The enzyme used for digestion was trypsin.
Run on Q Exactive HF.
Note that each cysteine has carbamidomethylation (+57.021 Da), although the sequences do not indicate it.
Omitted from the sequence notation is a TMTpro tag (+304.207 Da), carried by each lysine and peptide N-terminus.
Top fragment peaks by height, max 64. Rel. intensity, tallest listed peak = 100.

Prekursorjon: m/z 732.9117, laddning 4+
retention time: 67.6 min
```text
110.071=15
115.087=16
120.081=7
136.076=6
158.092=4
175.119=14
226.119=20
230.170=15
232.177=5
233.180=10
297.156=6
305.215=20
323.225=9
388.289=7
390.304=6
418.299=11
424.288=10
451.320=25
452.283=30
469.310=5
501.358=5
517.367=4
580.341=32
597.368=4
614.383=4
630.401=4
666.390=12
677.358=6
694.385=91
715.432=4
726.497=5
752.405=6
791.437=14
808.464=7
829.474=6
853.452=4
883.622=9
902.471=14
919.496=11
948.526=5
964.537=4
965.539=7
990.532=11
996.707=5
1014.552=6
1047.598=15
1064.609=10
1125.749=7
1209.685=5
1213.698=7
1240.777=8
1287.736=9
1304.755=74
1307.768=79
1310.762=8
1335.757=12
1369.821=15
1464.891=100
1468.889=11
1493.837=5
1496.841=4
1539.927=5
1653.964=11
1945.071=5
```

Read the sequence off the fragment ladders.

The precursor appears at m/z 732.9117 with charge 4+; its neutral mass is 2927.618 Da.

y ladder, read from the C-terminal end, beginning with water plus a proton (19.018):
y1 451.320: +432.302 = K(+304.21)
y2 883.622: +432.302 = K(+304.21)
y3 996.707: +113.085 = L/I
y4 1125.749: +129.042 = E
y5 1240.777: +115.028 = D
y6 1369.821: +129.044 = E
y7 1468.889: +99.068 = V
y8 1539.927: +71.038 = A
y9 1653.964: +114.037 = N
Between the last y ion and the whole peptide (MH+): 1274.66 = an unassigned stretch

Start at 1.007 (a proton) and follow the b series from the N-terminus:
b1 452.283: +451.276 = F with the terminal +304.21
b2 580.341: +128.058 = Q
b3 694.385: +114.044 = N
b4 791.437: +97.052 = P
b5 919.496: +128.059 = Q
b6 990.532: +71.036 = A

The complement of y 1653.964 lies 285.14 from b 990.532: possibly E + R, or V + W (order not shown)

So far the sequence reads FQNPQA[285.14 Da]NAVEDELKK, with masses in place of the unread parts. Any L could be I.

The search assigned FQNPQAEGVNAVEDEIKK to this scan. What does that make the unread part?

The gap of 285.14 is EGV, calculated 285.132.
Peptide mass: 2927.617 Da (calculated).

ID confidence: 99%
Ions assigned: 120.081 imm F, 297.156 int PQA, 305.215 tag ion, 424.288 a1, 451.320 y1, 452.283 b1, 580.341 b2, 666.390 a3, 677.358 b3-NH3, 694.385 b3, 791.437 b4, 883.622 y2, 902.471 b5-NH3, 919.496 b5, 990.532 b6, 996.707 y3, 1125.749 y4, 1240.777 y5, 1369.821 y6, 1468.889 y7, 1539.927 y8, 1653.964 y9